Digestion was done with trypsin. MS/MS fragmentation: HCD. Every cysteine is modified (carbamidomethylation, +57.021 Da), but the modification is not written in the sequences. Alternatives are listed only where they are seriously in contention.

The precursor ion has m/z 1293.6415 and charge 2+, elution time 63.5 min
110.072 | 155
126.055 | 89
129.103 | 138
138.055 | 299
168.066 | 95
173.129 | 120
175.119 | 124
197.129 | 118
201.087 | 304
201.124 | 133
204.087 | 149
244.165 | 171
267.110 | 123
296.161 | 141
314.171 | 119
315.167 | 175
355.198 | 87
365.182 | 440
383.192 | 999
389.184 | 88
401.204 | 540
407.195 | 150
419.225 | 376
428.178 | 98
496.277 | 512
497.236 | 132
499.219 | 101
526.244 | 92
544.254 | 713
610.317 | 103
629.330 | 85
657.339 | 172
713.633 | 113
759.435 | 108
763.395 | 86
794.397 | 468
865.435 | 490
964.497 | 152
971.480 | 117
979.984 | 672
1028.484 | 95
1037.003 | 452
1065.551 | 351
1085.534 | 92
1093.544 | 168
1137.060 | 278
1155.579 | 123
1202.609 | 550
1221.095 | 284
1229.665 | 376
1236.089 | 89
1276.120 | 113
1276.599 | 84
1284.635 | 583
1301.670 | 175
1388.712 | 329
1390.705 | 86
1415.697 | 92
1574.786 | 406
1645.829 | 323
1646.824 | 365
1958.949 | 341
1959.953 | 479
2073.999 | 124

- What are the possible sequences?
  1) EALSINPTDAWSVHTVAHIHEMK: 99%

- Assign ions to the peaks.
  - 110.072: Imm-H
- 129.103: y1-H2O
- 173.129: internal LS-CO
- 201.087: b2
- 201.124: internal LS
- 267.110: internal HE
- 296.161: b3-H2O
- 314.171: b3
- 315.167: internal SIN
- 383.192: b4-H2O
- 389.184: y3-H2O
- 401.204: b4
- 407.195: y3
- 428.178: internal NPTD
- 496.277: b5-H2O
- 526.244: y4-H2O
- 544.254: y4
- 610.317: b6-H2O
- 657.339: y5
- 794.397: y6
- 865.435: y7
- 964.497: y8
- 979.984: y17²⁺
- 1028.484: y18-NH3²⁺
- 1037.003: y18²⁺
- 1065.551: y9
- 1093.544: y19²⁺
- 1137.060: y20²⁺
- 1202.609: y10
- 1284.635: precursor-H2O²⁺
- 1301.670: y11
- 1388.712: y12
- 1574.786: y13
- 1645.829: y14
- 1646.824: y14 isotope
- 1958.949: y17
- 1959.953: y17 isotope

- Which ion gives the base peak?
  You are looking at b4-H2O at m/z 383.192, which corresponds to the first 4 residues (EALS), charge 1+ after loss of water.